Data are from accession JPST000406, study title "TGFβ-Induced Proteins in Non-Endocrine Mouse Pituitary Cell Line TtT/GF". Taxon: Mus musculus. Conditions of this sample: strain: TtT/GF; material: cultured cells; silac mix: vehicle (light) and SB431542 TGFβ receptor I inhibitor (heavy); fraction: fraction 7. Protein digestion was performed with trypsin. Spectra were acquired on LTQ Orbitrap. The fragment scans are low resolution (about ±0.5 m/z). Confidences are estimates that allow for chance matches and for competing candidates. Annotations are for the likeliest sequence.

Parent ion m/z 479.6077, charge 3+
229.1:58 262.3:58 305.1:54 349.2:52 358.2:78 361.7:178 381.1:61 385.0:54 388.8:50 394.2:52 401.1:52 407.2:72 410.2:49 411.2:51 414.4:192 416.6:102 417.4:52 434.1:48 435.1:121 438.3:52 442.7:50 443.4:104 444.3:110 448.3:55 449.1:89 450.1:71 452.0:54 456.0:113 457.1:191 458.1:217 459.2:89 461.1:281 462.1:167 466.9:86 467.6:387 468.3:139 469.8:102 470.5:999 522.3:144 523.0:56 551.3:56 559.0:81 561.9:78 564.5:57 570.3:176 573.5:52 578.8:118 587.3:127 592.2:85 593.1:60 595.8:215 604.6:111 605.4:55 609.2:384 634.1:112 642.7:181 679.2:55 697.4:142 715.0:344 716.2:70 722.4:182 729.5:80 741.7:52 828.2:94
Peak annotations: {"y3": 394.2, "y4": 522.3, "y5": 609.2, "y6": 722.4, "y6(2+)": 361.7, "y8(2+)": 461.1, "b2": 229.1, "b6": 587.3, "b7(2+)": 358.2, "b11(2+)": 578.8, "b12(2+)": 642.7, "y11-H2O(2+)": 595.8, "b4-H2O": 411.2}
Candidates, best first:
1) IDSLSAQLSQLQK[+6.0201] [secure, 99%]
Modified residues: a heavy SILAC label on K13 | Calculated mass: 1435.7978 Da | Mass error: +2.4 ppm | Intensity explained: 26% | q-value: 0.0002 | Species: Mus musculus